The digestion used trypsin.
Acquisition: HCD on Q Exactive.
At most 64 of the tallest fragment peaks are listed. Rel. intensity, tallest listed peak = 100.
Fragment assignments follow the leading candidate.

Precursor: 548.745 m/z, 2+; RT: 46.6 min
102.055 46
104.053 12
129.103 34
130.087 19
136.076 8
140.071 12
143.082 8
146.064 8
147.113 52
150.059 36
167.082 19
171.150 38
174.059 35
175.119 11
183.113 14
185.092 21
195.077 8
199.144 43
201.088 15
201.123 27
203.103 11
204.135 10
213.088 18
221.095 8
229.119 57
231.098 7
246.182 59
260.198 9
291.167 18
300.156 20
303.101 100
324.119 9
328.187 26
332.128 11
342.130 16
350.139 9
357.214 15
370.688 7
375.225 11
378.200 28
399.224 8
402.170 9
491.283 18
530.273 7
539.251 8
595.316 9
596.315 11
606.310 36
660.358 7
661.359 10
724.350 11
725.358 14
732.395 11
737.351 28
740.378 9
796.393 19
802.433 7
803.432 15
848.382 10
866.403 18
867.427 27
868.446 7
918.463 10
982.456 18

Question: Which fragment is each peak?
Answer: 102.055 = a1, 104.053 = imm. M, 129.103 = y1-H2O, 130.087 = y1-NH3, 147.113 = y1, 203.103 = a2, 204.135 = y2, 213.088 = b2-H2O, 231.098 = b2, 291.167 = y3, 342.130 = b3-H2O, 378.200 = y4, 491.283 = y5, 606.310 = y6, 737.351 = y7, 848.382 = y8-H2O

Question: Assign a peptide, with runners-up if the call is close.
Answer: ETEMDLSSGK 99%

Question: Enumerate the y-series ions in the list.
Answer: y1, y2, y3, y4, y5, y6 and y7.

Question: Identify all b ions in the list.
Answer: b2.

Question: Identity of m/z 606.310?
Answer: The ion y6 gives the peak at m/z 606.310; it corresponds to the last 6 residues (DLSSGK), charge 1+.